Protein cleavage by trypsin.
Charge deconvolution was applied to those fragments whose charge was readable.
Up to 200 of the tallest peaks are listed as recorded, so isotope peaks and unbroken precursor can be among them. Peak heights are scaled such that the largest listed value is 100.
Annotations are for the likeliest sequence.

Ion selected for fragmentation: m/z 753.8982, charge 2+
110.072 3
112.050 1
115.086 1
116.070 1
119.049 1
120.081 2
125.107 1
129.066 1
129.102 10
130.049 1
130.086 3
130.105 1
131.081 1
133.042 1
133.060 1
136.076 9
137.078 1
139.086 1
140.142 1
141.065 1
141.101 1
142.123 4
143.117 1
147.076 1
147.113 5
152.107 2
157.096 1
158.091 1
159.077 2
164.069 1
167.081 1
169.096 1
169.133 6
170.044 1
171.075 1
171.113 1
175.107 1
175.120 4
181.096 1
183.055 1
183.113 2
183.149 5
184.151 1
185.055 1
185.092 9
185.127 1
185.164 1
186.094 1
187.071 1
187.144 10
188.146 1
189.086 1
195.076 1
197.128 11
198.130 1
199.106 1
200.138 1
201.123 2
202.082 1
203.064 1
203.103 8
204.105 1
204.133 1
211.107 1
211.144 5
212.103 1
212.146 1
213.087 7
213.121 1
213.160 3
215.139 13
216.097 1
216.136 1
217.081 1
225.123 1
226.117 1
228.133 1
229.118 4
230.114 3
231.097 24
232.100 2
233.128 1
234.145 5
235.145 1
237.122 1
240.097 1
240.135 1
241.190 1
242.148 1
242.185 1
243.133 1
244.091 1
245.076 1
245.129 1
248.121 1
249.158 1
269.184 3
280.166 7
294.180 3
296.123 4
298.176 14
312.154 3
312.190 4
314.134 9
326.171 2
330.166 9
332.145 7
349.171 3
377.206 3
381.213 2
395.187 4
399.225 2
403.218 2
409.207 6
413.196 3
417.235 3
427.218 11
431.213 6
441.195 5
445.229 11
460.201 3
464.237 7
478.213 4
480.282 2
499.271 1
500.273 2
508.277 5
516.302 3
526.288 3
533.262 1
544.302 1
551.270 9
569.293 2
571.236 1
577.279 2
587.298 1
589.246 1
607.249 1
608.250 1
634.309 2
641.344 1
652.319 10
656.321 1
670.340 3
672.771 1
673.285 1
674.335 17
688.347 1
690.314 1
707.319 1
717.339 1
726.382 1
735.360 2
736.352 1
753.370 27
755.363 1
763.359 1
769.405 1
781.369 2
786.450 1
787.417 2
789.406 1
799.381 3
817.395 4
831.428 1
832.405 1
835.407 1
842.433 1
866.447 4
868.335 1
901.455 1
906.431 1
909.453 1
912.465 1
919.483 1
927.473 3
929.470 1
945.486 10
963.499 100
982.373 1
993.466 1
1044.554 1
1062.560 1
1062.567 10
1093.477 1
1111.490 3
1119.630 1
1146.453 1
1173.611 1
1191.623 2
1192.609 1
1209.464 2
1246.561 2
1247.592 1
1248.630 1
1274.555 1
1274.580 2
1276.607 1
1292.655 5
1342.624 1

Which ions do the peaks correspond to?
147.113 [y_1] | 377.206 [y_3] | 464.237 [y_4] | 551.270 [y_5] | 652.319 [y_6] | 866.447 [y_8] | 963.499 [y_9] | 1062.567 [y_10] | 1191.623 [y_11] | 1292.655 [y_12] | 215.139 [b_2] | 445.229 [b_4] | 544.302 [b_5] | 641.344 [b_6] | 129.102 [y_1-H2O] | 130.086 [y_1-NH3] | 533.262 [y_5-H2O] | 634.309 [y_6-H2O] | 735.360 [y_7-H2O] | 945.486 [y_9-H2O] | 1044.554 [y_10-H2O] | 1173.611 [y_11-H2O] | 587.298 [y_11-H2O^2] | 688.347 [y_13-H2O^2] | 197.128 [b_2-H2O] | 298.176 [b_3-H2O] | 427.218 [b_4-H2O] | 526.288 [b_5-H2O] | 187.144 [a_2] | 417.235 [a_4] | 516.302 [a_5] | 171.075 [internal TS-H2O] | 175.107 [internal TT-CO] | 183.149 [internal PL-CO] | 185.092 [internal TT-H2O] | 189.086 [internal TS] | 201.123 [internal EV-CO] | 203.103 [internal TT] | 211.107 [internal EV-H2O] | 211.144 [internal PL] | 213.087 [internal TE-H2O] | 229.118 [internal EV] | 231.097 [internal TE] | 294.180 [internal PLT-H2O] | 312.154 [internal TEV-H2O] | 312.190 [internal PLT] | 314.134 [internal TTE-H2O] | 326.171 [internal EVP] | 330.166 [internal TEV] | 332.145 [internal TTE] | 403.218 [internal LTTS] | 431.213 [internal TTEV] | 500.273 [internal PLTTS] | 130.105 [y_1-H2O isotope] | 184.151 [internal PL-CO isotope] | 186.094 [internal TT-H2O isotope] | 188.146 [a_2 isotope] | 198.130 [b_2-H2O isotope] | 204.105 [internal TT isotope] | 212.146 [internal PL isotope] | 232.100 [internal TE isotope]

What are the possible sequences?
LTTEVPLTTSSTEK (confidence 0.99)

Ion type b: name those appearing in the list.
b2, b4, b5 and b6.

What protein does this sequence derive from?
Tenascin-like protein (LOC118263566, A0A9R0E8I2, Spodoptera frugiperda), residues 579 to 592.

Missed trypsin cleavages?
None present.

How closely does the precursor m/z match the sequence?
Calculated m/z: 753.8985; error: -0.4 ppm.